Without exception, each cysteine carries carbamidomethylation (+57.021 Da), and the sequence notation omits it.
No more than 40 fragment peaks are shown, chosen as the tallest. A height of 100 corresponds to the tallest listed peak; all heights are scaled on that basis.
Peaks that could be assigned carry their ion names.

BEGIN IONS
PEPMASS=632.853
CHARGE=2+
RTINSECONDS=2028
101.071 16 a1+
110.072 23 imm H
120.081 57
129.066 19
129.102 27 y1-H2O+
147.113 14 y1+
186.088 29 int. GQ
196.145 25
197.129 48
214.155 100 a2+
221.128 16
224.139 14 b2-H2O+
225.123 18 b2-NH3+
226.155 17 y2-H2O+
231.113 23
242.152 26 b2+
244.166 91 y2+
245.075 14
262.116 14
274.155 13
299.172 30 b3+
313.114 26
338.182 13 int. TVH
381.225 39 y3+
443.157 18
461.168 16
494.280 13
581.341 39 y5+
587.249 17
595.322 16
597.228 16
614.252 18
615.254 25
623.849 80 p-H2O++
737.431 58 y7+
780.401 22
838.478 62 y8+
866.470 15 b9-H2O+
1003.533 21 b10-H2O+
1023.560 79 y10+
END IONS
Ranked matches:
#1 QIGQTGVTVHPK (0.99)
Mods: none; Elemental formula: C55H93N17O17; Intensity explained: 66%; Cleavages seen: 8 of 11; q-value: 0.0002; Species: Segatella baroniae; Measured neutral mass: 1263.691 Da; Stretches of unproven order: Q1-I2, G6-V7, T8-V9

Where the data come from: The sample was sourced from Segatella baroniae B14. Experimental condition: strain: B14; material: cells; medium: M2-B. enzyme=trypsin. Fragment spectra were generated by HCD and measured on Q Exactive HF.